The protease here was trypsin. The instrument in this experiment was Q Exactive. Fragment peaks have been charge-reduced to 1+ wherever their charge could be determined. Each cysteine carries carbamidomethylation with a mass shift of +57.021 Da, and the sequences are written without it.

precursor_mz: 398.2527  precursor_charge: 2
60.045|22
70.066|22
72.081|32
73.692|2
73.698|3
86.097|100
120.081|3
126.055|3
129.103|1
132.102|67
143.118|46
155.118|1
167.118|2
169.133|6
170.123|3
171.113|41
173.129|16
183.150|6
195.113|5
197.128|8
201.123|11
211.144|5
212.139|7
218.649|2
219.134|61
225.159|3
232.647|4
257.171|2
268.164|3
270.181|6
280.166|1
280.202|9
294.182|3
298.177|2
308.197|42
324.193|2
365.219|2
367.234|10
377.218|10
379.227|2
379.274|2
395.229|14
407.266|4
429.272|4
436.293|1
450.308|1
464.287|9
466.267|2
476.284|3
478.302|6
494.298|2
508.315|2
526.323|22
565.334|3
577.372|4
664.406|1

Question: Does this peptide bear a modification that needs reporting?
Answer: Modifications to report: none.

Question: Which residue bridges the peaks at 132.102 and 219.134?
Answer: The difference is 87.032, which corresponds to serine (S), residue mass 87.032.

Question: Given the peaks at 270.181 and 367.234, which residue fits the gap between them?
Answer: The gap equals 97.053 and corresponds to proline (P), which has a residue mass of 97.053.

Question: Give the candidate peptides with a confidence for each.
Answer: AVVPPISL
Probability: 0.98
Alternatives: none

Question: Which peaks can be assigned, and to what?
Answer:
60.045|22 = immonium S
70.066|22 = immonium P
72.081|32 = immonium V
73.692|2 = n/a
73.698|3 = n/a
86.097|100 = immonium L/I
120.081|3 = n/a
126.055|3 = n/a
129.103|1 = n/a
132.102|67 = y1
143.118|46 = a2
155.118|1 = n/a
167.118|2 = internal PP-CO
169.133|6 = internal VP-CO
170.123|3 = n/a
171.113|41 = b2
173.129|16 = n/a
183.150|6 = internal PI-CO
195.113|5 = internal PP
197.128|8 = internal VP
201.123|11 = y2-H2O
211.144|5 = internal PI
212.139|7 = n/a
218.649|2 = n/a
219.134|61 = y2
225.159|3 = n/a
232.647|4 = n/a
257.171|2 = n/a
268.164|3 = n/a
270.181|6 = b3
280.166|1 = internal PIS-H2O
280.202|9 = n/a
294.182|3 = internal VPP
298.177|2 = internal PIS
308.197|42 = internal PPI
324.193|2 = n/a
365.219|2 = n/a
367.234|10 = b4
377.218|10 = n/a
379.227|2 = n/a
379.274|2 = n/a
395.229|14 = internal PPIS
407.266|4 = internal VPPI
429.272|4 = y4
436.293|1 = a5
450.308|1 = n/a
464.287|9 = b5
466.267|2 = n/a
476.284|3 = n/a
478.302|6 = n/a
494.298|2 = n/a
508.315|2 = y5-H2O
526.323|22 = y5
565.334|3 = n/a
577.372|4 = b6
664.406|1 = b7

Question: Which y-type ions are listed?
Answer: y1, y2, y4 and y5.